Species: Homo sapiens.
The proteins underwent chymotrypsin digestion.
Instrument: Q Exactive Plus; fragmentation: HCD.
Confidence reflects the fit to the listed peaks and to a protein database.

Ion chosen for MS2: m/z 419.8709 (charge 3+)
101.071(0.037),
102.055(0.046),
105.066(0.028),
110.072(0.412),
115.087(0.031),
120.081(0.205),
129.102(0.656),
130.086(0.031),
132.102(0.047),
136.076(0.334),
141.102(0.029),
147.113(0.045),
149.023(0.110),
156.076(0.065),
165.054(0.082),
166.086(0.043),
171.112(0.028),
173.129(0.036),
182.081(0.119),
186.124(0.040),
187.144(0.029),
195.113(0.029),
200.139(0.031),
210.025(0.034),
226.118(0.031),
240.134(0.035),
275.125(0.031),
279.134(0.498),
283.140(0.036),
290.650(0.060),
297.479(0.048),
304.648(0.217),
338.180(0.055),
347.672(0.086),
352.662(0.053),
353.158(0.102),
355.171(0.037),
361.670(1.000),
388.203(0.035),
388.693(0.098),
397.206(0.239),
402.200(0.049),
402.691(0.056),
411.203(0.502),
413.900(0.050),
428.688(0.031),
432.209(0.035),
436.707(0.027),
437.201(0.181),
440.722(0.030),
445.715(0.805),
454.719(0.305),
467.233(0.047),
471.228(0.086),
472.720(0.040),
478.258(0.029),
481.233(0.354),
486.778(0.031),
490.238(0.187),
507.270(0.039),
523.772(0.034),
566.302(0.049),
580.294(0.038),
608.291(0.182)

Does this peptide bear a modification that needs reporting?
No, none.

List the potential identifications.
{"REANHNVSAPY": "confident"}

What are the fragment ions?
Imm-E at 102.06 | Imm-H at 110.07 | Imm-Y at 136.08 | y1 at 182.08 | y2 at 279.13 | b5^2 at 304.65 | b6-H2O^2 at 352.66 | b6-NH3^2 at 353.16 | b6^2 at 361.67 | b7-H2O^2 at 402.20 | b7-NH3^2 at 402.69 | b7^2 at 411.20 | y4 at 437.20 | b8-H2O^2 at 445.72 | b8^2 at 454.72 | b4 at 471.23 | b9-H2O^2 at 481.23 | b9^2 at 490.24 | a5 at 580.29 | b5 at 608.29

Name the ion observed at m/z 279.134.
Peak at m/z 279.134, assigned y2: the last 2 residues (PY), charge 1+.

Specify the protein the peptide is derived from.
Cytoplasmic FMR1-interacting protein 1 (CYFIP1, Q7L576), residues 826 to 836; the same sequence is also encoded elsewhere (other genes: 1).

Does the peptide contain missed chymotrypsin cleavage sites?
Missed cleavages: none.